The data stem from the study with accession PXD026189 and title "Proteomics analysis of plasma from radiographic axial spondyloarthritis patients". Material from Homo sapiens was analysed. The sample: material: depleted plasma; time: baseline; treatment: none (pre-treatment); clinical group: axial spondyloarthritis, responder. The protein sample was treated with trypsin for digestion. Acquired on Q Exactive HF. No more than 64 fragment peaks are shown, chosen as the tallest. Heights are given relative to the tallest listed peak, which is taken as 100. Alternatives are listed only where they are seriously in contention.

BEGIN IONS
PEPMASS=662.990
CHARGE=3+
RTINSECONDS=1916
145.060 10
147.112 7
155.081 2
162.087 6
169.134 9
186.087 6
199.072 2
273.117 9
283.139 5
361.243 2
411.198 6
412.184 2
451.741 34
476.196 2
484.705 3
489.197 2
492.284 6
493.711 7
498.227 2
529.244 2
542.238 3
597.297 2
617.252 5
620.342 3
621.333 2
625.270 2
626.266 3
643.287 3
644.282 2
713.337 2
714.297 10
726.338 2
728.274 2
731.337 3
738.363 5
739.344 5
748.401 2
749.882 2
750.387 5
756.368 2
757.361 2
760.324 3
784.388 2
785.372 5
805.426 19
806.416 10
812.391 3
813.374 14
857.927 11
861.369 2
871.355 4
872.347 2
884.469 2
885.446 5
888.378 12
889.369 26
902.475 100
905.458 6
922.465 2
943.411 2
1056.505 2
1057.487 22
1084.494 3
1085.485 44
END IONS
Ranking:
1. SGQSEDRQ(deam)PVPGQQMTLK (strong)
PTMs: deamidation on Q8
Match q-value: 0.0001
Protein: Complement C3 (C3, P01024)
Location: 567-584
Organism: Homo sapiens
Neutral mass: 1985.948 Da
Stretches of unproven order: S1-G2, S4-E5, D6-R7, T16-L17
Peak assignments:
y8	902.475
b10	1085.485
y8^2	451.741
b8	889.369
a10	1057.487
y7	805.426
y15^2	857.927
b2	145.060
b3	273.117
b9^2	493.711
y1	147.112
internal-PGQQ	411.198
internal-GQ	186.087
y4	492.284
internal-PGQ	283.139
y8-NH3	885.446
b14-H2O^2	739.344
b8-H2O	871.355
b7	760.324
internal-PGQQM	542.238
b9-H2O^2	484.705
y5	620.342
internal-PGQQMT	643.287
y6	748.401
y8-H2O	884.469
b8-NH3	872.347
y3	361.243
a8	861.369
internal-PG	155.081
internal-DRQ(deam)P	498.227
y13^2	749.882
b5	489.197